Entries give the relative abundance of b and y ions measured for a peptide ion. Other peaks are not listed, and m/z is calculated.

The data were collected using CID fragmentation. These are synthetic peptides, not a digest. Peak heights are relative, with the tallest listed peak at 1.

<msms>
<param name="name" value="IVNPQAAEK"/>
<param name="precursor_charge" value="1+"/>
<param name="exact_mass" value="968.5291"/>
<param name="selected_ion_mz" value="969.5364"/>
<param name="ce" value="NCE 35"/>
<masses>327.203 418.230 424.255 546.288 552.314 623.351 643.341 694.388 757.384 823.431 856.452</masses>
<heights>0.01 0.13 0.01 0.03 0.02 0.19 1.00 0.23 0.40 0.30 0.03</heights>
<label>"b_3" "y_4" "b_4" "y_5" "b_5" "b_6" "y_6" "b_7" "y_7" "b_8" "y_8"</label>
</msms>

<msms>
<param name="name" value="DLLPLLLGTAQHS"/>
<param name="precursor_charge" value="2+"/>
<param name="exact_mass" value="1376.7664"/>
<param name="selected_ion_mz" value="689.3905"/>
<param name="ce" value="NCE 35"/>
<masses>229.118 243.109 342.202 357.182 371.167 413.725 439.255 442.204 470.267 518.793 543.252 552.339 575.335 600.274 631.877 636.869 665.423 713.358 778.507 826.442 835.529 936.576 939.526 1007.614 1036.579 1135.672 1149.663 1272.731</masses>
<heights>0.11 0.02 0.16 0.01 0.02 0.01 0.02 0.09 0.01 1.00 0.13 0.05 0.15 0.55 0.01 0.19 0.21 0.22 0.50 0.09 0.11 0.10 0.02 0.03 0.74 0.02 0.03 0.01</heights>
<label>"b_2" "y_2" "b_3" "y_7(2+)" "y_3" "y_8(2+)" "b_4" "y_4" "y_9(2+)" "y_10(2+)" "y_5" "b_5" "y_11(2+)" "y_6" "y_12(2+)" "b_12(2+)" "b_6" "y_7" "b_7" "y_8" "b_8" "b_9" "y_9" "b_10" "y_10" "b_11" "y_11" "b_12"</label>
</msms>

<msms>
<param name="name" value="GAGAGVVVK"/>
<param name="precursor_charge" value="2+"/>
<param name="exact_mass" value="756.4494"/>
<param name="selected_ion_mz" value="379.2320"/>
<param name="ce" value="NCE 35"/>
<masses>129.066 147.113 186.087 222.663 246.181 251.173 257.124 314.146 315.203 345.250 350.721 413.214 444.318 501.340 512.283 572.377 611.351 629.398</masses>
<heights>0.27 0.09 0.07 0.01 0.22 0.01 0.34 0.07 0.16 0.14 0.11 0.08 0.08 0.84 0.11 0.09 0.13 1.00</heights>
<label>"b_2" "y_1" "b_3" "y_4(2+)" "y_2" "y_5(2+)" "b_4" "b_5" "y_7(2+)" "y_3" "y_8(2+)" "b_6" "y_4" "y_5" "b_7" "y_6" "b_8" "y_7"</label>
</msms>

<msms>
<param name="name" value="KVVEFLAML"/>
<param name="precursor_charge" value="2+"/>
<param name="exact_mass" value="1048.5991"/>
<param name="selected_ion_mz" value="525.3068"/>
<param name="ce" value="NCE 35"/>
<masses>228.171 263.142 302.179 327.239 334.180 358.721 394.239 447.264 456.282 459.760 594.332 603.350 716.434 723.375 787.471 822.443 918.512 921.511</masses>
<heights>0.02 0.35 0.01 0.11 0.14 0.02 0.15 0.26 0.16 0.43 0.16 0.31 0.35 0.19 1.00 0.04 0.85 0.02</heights>
<label>"b_2" "y_2" "b_5(2+)" "b_3" "y_3" "b_6(2+)" "b_7(2+)" "y_4" "b_4" "b_8(2+)" "y_5" "b_5" "b_6" "y_6" "b_7" "y_7" "b_8" "y_8"</label>
</msms>

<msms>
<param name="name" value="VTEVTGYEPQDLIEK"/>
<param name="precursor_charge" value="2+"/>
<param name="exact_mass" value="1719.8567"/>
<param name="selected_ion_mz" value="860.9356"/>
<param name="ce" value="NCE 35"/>
<masses>276.155 330.166 389.239 429.234 486.256 502.324 530.282 567.787 587.304 596.298 617.350 646.822 696.356 745.409 750.367 760.878 811.401 842.462 879.409 971.504 976.462 1104.521 1134.568 1191.589 1219.548 1292.637 1332.632 1391.705 1445.716 1520.748 1574.758</masses>
<heights>0.05 0.09 0.06 0.12 0.02 0.07 0.10 0.01 0.07 0.01 0.07 0.03 0.05 0.02 0.32 0.11 0.02 1.00 0.25 0.83 0.01 0.04 0.38 0.82 0.03 0.67 0.10 0.09 0.16 0.02 0.06</heights>
<label>"y_2" "b_3" "y_3" "b_4" "y_8(2+)" "y_4" "b_5" "y_9(2+)" "b_6" "y_10(2+)" "y_5" "y_11(2+)" "y_12(2+)" "y_6" "b_7" "y_13(2+)" "y_14(2+)" "y_7" "b_8" "y_8" "b_9" "b_10" "y_9" "y_10" "b_11" "y_11" "b_12" "y_12" "b_13" "y_13" "b_14"</label>
</msms>

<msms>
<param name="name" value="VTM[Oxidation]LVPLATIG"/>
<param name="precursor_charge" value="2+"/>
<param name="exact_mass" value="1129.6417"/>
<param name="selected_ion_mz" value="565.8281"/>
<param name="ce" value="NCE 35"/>
<masses>189.123 201.123 290.171 348.159 361.208 461.243 474.292 560.311 571.345 657.364 670.413 770.448 783.497 841.485 930.533 942.533</masses>
<heights>0.11 0.01 0.11 0.13 0.32 0.68 0.12 0.22 1.00 0.09 0.24 0.36 0.03 0.29 0.03 0.62</heights>
<label>"y_2" "b_2" "y_3" "b_3" "y_4" "b_4" "y_5" "b_5" "y_6" "b_6" "y_7" "b_7" "y_8" "b_8" "y_9" "b_9"</label>
</msms>

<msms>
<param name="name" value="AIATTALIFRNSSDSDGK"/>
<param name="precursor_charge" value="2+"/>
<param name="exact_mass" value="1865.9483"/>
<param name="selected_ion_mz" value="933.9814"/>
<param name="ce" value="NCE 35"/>
<masses>319.161 357.213 406.193 458.261 483.218 521.220 529.298 608.252 613.294 630.359 642.382 669.836 673.875 695.284 705.355 731.388 755.466 755.878 774.904 806.402 809.327 841.921 860.929 898.463 965.428 1058.636 1112.497 1172.679 1225.581 1259.711 1338.665 1346.743 1409.702 1461.770 1510.750 1548.802 1611.797 1663.829 1682.834 1720.850</masses>
<heights>0.04 0.05 0.40 0.07 0.02 0.08 0.09 0.14 0.03 0.06 0.14 0.06 0.03 0.14 0.09 0.05 0.18 0.18 0.08 0.37 0.25 0.46 0.25 0.31 0.24 0.27 0.65 0.17 0.46 0.21 0.26 0.10 0.23 1.00 0.13 0.09 0.06 0.85 0.05 0.10</heights>
<label>"y_3" "b_4" "y_4" "b_5" "y_9(2+)" "y_5" "b_6" "y_6" "y_11(2+)" "b_12(2+)" "b_7" "y_12(2+)" "b_13(2+)" "y_7" "y_13(2+)" "b_14(2+)" "b_8" "y_14(2+)" "b_15(2+)" "y_15(2+)" "y_8" "y_16(2+)" "b_17(2+)" "y_17(2+)" "y_9" "b_10" "y_10" "b_11" "y_11" "b_12" "y_12" "b_13" "y_13" "b_14" "y_14" "b_15" "y_15" "b_16" "y_16" "b_17"</label>
</msms>

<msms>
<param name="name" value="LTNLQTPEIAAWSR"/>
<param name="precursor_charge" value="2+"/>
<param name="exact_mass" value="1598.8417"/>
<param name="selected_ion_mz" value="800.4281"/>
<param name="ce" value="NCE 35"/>
<masses>262.151 329.182 416.719 442.266 448.230 465.246 515.769 519.267 570.325 579.799 590.305 636.341 671.372 693.362 703.389 743.886 768.425 832.431 897.468 929.484 1010.552 1030.532 1081.589 1152.626 1158.590 1271.674 1338.705 1385.717 1425.737 1486.765</masses>
<heights>0.05 0.08 0.01 0.12 0.12 0.01 0.01 0.13 0.15 0.01 0.16 0.08 0.22 0.09 0.04 0.01 0.03 0.01 0.02 1.00 0.07 0.73 0.05 0.06 0.36 0.06 0.04 0.01 0.01 0.01</heights>
<label>"y_2" "b_3" "y_7(2+)" "b_4" "y_3" "y_8(2+)" "y_9(2+)" "y_4" "b_5" "y_10(2+)" "y_5" "y_11(2+)" "b_6" "y_12(2+)" "y_6" "y_13(2+)" "b_7" "y_7" "b_8" "y_8" "b_9" "y_9" "b_10" "b_11" "y_10" "y_11" "b_12" "y_12" "b_13" "y_13"</label>
</msms>

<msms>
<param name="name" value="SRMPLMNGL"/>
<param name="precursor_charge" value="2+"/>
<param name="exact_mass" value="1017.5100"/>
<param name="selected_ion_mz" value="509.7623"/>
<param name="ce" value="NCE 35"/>
<masses>189.123 244.140 293.163 303.166 375.181 434.207 444.215 466.246 472.234 547.291 585.318 644.344 716.358 775.384 830.401 887.423</masses>
<heights>0.06 0.05 0.02 0.11 0.12 0.09 1.00 0.04 0.07 0.01 0.19 0.09 0.27 0.11 0.14 0.19</heights>
<label>"y_2" "b_2" "b_5(2+)" "y_3" "b_3" "y_4" "b_8(2+)" "y_8(2+)" "b_4" "y_5" "b_5" "y_6" "b_6" "y_7" "b_7" "b_8"</label>
</msms>

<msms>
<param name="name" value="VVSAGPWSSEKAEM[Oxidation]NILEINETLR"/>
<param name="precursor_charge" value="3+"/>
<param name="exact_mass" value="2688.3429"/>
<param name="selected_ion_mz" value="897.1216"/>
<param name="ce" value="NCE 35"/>
<masses>286.176 288.203 316.672 357.213 373.214 389.251 414.235 437.735 494.277 511.287 518.293 600.306 607.841 632.336 664.828 681.358 697.367 745.420 745.880 781.398 784.399 795.367 845.446 851.909 871.431 874.463 909.967 953.483 972.972 987.547 996.999 1000.473 1029.514 1090.039 1100.631 1128.568 1167.076 1199.605 1202.594 1214.674 1258.123 1328.648 1361.709 1475.683 1490.752 1561.789 1589.726 1702.811 1815.895 1818.927 1944.937</masses>
<heights>0.01 0.02 0.01 0.01 0.01 0.04 0.03 0.01 0.01 0.01 0.04 0.01 0.01 0.26 0.01 0.02 0.04 0.29 0.29 0.02 0.04 0.16 0.07 0.73 0.02 0.43 0.04 0.10 0.21 1.00 0.13 0.02 0.17 0.04 0.05 0.03 0.59 0.03 0.24 0.07 0.03 0.03 0.02 0.01 0.01 0.01 0.01 0.01 0.01 0.01 0.01</heights>
<label>"b_3" "y_2" "y_5(2+)" "b_4" "y_6(2+)" "y_3" "b_5" "y_7(2+)" "y_8(2+)" "b_6" "y_4" "b_12(2+)" "y_10(2+)" "y_5" "b_13(2+)" "y_11(2+)" "b_7" "y_6" "y_12(2+)" "y_13(2+)" "b_8" "b_15(2+)" "y_14(2+)" "b_16(2+)" "b_9" "y_7" "y_15(2+)" "y_16(2+)" "b_18(2+)" "y_8" "y_17(2+)" "b_10" "b_19(2+)" "y_18(2+)" "y_9" "b_11" "y_20(2+)" "b_12" "y_21(2+)" "y_10" "b_23(2+)" "b_13" "y_11" "b_14" "y_12" "y_13" "b_15" "b_16" "b_17" "y_15" "b_18"</label>
</msms>

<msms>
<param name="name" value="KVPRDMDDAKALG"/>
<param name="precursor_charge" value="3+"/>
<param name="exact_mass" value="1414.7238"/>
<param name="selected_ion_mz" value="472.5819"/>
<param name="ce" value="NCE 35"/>
<masses>163.115 189.123 228.171 230.150 260.160 298.679 325.223 345.177 364.200 388.255 410.697 421.713 459.293 468.211 479.227 481.325 514.745 546.261 574.320 578.793 594.788 614.311 644.322 689.346 727.392 820.387 842.419 935.414 957.446 1028.483 1091.515</masses>
<heights>0.01 0.02 0.03 0.01 0.01 0.03 0.01 0.01 0.01 0.01 0.01 0.03 0.06 0.01 0.01 0.01 0.03 0.01 0.04 0.06 1.00 0.08 0.20 0.01 0.01 0.02 0.01 0.01 0.01 0.01 0.01</heights>
<label>"b_3(2+)" "y_2" "b_2" "y_5(2+)" "y_3" "b_5(2+)" "b_3" "y_7(2+)" "b_6(2+)" "y_4" "y_8(2+)" "b_7(2+)" "y_5" "y_9(2+)" "b_8(2+)" "b_4" "b_9(2+)" "y_10(2+)" "y_6" "b_10(2+)" "y_11(2+)" "b_11(2+)" "y_12(2+)" "y_7" "b_6" "y_8" "b_7" "y_9" "b_8" "b_9" "y_10"</label>
</msms>